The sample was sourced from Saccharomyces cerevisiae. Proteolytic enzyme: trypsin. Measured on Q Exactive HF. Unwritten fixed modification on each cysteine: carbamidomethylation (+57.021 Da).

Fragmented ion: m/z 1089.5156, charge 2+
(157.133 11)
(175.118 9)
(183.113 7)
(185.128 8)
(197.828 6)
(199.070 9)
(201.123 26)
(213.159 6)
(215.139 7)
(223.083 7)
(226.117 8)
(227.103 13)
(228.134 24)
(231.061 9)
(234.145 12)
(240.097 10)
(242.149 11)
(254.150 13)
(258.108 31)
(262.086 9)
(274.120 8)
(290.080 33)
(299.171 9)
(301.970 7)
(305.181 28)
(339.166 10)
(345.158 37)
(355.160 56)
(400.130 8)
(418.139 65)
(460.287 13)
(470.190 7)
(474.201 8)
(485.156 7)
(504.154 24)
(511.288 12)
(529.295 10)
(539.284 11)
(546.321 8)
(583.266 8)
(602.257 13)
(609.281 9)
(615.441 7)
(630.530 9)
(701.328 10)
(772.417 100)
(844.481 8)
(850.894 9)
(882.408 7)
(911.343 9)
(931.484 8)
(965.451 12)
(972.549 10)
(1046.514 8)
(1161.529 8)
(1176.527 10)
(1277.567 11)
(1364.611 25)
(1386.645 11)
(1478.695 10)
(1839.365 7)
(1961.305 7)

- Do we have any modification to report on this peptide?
  No, none.

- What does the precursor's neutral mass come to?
  Evaluating 2 × (m/z − 1.00728) gives 2177.017 Da.

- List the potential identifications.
  ALCEQVLSTSSDDPEQIASK (99%)

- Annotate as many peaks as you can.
  - y2, 234.145
- y3, 305.181
- y5, 546.321
- y7, 772.417
- y11, 1176.527
- y12, 1277.567
- y13, 1364.611
- b2, 185.128
- b3, 345.158
- b4, 474.201
- b5, 602.257
- b6, 701.328
- y5-NH3, 529.295
- a2, 157.133
- int PEQ, 355.160
- int CEQ-H2O, 400.130
- int CEQ, 418.139
- int DPEQ, 470.190
- int PEQIA, 539.284

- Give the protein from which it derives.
  RQC trigger complex subunit RQT4 (RQT4, P36119), residues 27 to 46.

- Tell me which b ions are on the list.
  b2, b3, b4, b5 and b6.

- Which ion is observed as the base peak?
  m/z 772.417 is assigned as y7, that is, the last 7 residues (PEQIASK), charge 1+.